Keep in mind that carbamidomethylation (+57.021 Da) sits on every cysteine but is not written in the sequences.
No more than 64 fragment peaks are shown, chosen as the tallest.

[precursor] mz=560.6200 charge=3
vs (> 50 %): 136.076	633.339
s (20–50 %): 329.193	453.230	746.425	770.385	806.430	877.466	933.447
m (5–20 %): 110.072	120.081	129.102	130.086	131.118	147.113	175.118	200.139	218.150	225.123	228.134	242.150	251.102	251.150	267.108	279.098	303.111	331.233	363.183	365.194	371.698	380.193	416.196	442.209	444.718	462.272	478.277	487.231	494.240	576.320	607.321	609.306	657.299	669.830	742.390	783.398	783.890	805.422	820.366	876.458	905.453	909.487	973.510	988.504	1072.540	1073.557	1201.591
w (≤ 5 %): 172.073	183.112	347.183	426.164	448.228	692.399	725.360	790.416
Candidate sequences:
1. INIHEYYLGNMLAK with an M+1 precursor	0.90
Mods: none | Bond coverage: 13 of 13 | From protein: Endoplasmic reticulum lectin 1 (ERLEC1, Q96DZ1) | Residues: 144-157 | Organism: Homo sapiens | Neutral mass: 1678.838 Da (M+1 peak) | Order taken from the database: none
Labelled peaks:
ion	m/z
imm. H	110.072
y1-H2O	129.102
y1-NH3	130.086
imm. Y	136.076
y1	147.113
GN internal	172.073
a2	200.139
y2	218.150
b2	228.134
IH internal	251.150
HE internal	267.108
GNM internal	303.111
y3	331.233
NIH internal	365.194
IHE internal	380.193
LGNM internal	416.196
y4	462.272
b4	478.277
NIHE internal	494.240
y5	576.320
b5	607.321
b10²⁺	609.306
y6	633.339
y11²⁺	669.830
a6	742.390
y7	746.425
b6	770.385
y13²⁺	783.398
a7	905.453
y8	909.487
b7	933.447
y9	1072.540
y10	1201.591

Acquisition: Sample from Homo sapiens. Enzyme used for proteolysis: trypsin. MS/MS fragmentation: HCD.